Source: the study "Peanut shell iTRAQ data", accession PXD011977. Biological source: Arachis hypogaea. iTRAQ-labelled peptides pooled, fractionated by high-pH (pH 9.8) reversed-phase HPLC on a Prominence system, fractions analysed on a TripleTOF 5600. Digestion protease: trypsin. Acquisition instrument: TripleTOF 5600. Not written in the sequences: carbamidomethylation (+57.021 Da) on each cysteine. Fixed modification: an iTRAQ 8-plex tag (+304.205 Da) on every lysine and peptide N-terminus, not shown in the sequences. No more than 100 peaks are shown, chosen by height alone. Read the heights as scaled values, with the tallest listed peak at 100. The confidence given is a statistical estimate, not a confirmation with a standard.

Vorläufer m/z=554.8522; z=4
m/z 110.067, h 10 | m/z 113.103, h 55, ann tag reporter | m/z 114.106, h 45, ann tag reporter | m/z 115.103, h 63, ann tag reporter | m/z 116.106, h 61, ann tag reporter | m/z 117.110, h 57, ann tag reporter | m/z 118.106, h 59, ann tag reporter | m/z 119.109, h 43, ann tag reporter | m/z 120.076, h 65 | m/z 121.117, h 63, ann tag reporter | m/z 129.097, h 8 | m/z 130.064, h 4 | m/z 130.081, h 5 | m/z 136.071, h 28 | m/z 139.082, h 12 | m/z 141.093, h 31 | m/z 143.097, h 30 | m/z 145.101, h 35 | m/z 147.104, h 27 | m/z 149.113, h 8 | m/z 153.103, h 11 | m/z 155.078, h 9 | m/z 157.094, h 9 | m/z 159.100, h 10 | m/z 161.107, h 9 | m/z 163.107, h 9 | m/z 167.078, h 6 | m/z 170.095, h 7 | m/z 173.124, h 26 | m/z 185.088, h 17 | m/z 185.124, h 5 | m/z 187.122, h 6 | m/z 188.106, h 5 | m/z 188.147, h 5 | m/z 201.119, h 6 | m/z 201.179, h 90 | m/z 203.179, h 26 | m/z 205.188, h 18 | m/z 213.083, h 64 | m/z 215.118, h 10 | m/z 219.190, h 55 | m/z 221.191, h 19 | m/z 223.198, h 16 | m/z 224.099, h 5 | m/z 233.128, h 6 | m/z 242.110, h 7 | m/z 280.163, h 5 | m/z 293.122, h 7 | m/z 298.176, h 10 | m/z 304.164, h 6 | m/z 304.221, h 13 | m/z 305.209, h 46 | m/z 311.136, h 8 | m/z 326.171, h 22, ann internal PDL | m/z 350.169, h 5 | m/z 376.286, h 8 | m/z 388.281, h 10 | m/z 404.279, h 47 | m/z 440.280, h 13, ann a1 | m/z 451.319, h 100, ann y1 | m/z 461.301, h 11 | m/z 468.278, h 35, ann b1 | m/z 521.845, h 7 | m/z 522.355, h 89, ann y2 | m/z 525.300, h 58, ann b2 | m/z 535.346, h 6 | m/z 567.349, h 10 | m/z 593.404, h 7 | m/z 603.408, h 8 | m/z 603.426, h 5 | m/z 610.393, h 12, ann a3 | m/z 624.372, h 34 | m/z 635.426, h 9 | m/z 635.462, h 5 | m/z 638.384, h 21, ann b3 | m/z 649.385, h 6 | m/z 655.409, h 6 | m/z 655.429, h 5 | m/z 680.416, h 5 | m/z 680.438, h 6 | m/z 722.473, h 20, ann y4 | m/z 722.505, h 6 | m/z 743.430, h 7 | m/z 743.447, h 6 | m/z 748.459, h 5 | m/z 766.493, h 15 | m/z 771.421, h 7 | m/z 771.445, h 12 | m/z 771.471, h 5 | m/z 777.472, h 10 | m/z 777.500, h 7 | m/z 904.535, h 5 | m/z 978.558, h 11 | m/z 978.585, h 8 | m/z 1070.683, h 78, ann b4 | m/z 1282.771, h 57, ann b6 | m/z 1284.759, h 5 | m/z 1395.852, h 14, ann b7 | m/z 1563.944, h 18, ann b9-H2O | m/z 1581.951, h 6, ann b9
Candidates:
#1 YGIKPDLVSLAK - very high
Formula: C82[13C]21H174N23[15N]3O26 | Monoisotopic mass: 2215.3708 Da | Cleavages seen: 10 of 11 | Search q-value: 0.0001 | Order taken from the database: P5-D6